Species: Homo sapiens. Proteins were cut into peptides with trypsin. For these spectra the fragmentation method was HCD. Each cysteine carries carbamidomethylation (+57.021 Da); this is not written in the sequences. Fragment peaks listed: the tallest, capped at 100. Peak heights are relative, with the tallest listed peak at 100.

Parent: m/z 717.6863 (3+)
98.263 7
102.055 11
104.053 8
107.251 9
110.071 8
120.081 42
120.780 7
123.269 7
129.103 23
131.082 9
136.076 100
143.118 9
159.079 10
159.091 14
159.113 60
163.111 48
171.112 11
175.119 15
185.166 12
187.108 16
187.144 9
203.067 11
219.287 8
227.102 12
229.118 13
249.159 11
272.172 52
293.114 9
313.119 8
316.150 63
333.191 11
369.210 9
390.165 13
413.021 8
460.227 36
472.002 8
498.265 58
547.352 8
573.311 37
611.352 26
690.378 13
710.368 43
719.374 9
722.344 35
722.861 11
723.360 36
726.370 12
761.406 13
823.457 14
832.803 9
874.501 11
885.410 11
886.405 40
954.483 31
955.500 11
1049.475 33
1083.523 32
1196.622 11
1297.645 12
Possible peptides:
* SDLVEYFTLEMLHLGNNR, 99%
Precursor error: -4.4 ppm
Explained intensity: 35%
Bond coverage: 9 of 17
Source protein: SLIT and NTRK-like protein 6 (SLITRK6, Q9H5Y7)
Residues: 381-398
Protein's organism: Homo sapiens
Neutral mass: 2150.037 Da
Matched peaks:
102.055,E immonium
104.053,M immonium
110.071,H immonium
120.081,F immonium
136.076,Y immonium
175.119,y1
203.067,b2
316.150,b3
460.227,y4
573.311,y5
710.368,y6
823.457,y7
954.483,y8
1196.622,y10